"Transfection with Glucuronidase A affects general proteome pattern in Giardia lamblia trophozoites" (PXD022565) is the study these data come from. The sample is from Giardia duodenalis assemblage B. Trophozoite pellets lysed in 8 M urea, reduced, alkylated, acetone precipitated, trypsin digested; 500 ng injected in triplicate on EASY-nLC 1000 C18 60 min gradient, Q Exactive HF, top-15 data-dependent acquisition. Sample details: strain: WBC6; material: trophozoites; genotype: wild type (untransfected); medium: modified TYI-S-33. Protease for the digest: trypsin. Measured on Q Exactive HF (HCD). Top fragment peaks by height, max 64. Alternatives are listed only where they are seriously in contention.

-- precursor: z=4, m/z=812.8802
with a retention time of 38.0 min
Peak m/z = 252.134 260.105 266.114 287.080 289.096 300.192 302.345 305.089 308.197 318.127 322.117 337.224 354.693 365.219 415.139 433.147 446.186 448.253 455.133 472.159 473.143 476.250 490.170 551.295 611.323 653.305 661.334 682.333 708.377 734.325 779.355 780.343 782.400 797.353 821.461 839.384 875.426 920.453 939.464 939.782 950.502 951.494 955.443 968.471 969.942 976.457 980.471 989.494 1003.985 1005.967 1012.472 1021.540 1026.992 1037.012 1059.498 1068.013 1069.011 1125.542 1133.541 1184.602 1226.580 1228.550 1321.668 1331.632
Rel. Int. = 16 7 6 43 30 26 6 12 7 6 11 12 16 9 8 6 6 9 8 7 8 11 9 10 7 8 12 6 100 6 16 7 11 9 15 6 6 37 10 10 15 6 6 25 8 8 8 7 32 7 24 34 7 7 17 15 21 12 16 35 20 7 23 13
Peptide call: GSC[Carbamidomethyl]QGPPIWMQAGEADNKHYAEIPGHIER
Confidence: confident
Could also be: n/a
Chemical formula: C140H210N42O44S2
Theoretical neutral mass: 3247.4928 Da
Mass error: -0.3 ppm
Share of listed intensity explained: 72%
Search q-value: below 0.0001
Order not shown by the fragments: G1-C3, P7-I8, G13-E14, A15-D16, N17-K18, G25-R29
Fragment matches: 252.134 int. GPP, 260.105 int. MQ, 287.080 b3-H2O, 289.096 int. C[Carbamidomethyl]Q, 305.089 b3, 308.197 int. PPI, 318.127 int. WM, 354.693 y6++, 365.219 int. GPPI, 415.139 b4-H2O, 433.147 b4, 446.186 int. WMQ, 472.159 b5-H2O, 473.143 b5-NH3, 490.170 b5, 611.323 y5, 661.334 y11++, 708.377 y6, 779.355 b8-H2O, 780.343 b8-NH3, 782.400 y13++, 797.353 b8, 821.461 y7, 875.426 y15++, 920.453 y24+++, 939.464 y25+++, 950.502 y8, 968.471 y17++, 1003.985 y18++, 1021.540 y9, 1059.498 y19-NH3++, 1068.013 y19++, 1133.541 y20++, 1184.602 y10, 1226.580 y21++, 1321.668 y11, 1331.632 y23++